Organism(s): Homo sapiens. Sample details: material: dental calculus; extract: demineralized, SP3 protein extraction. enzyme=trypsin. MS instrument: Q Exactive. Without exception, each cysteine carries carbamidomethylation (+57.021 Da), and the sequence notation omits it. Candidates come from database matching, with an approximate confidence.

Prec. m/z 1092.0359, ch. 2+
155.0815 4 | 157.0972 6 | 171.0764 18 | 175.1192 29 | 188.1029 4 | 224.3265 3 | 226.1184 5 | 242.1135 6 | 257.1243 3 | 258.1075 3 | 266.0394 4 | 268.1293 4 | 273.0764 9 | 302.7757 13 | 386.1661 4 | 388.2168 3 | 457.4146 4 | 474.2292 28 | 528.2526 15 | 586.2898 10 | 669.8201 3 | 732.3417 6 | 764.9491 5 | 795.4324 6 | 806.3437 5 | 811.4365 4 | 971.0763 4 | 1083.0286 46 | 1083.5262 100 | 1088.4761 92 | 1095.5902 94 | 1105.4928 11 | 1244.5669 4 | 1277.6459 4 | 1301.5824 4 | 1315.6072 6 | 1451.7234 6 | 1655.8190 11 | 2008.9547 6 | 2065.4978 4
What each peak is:
| m/z | ion |
|---|---|
| 155.08 | int(GP) |
| 157.10 | int(GV) |
| 171.08 | int(GP(ox)) |
| 175.12 | y_1 |
| 226.12 | int(AGP) |
| 242.11 | int(P(ox)GA) |
| 258.11 | int(P(ox)GS) |
| 528.25 | b_6 |
| 586.29 | y_6 |
| 732.34 | b_8 |
| 811.44 | y_8 |
| 1083.03 | parent-H2O^2 |
| 1083.53 | parent-NH3^2 |
| 1088.48 | b_12 |
| 1095.59 | y_12 |
| 1244.57 | b_14 |
| 1315.61 | b_15 |
| 1451.72 | y_16 |
| 1655.82 | y_18 |
| 2008.95 | b_23 |
Rank 1: GGP(ox)GSRGFP(ox)GADGVAGPKGPAGER
Reliability: very low
Not ruled out: -
Precursor neutral mass: 2182.057 Da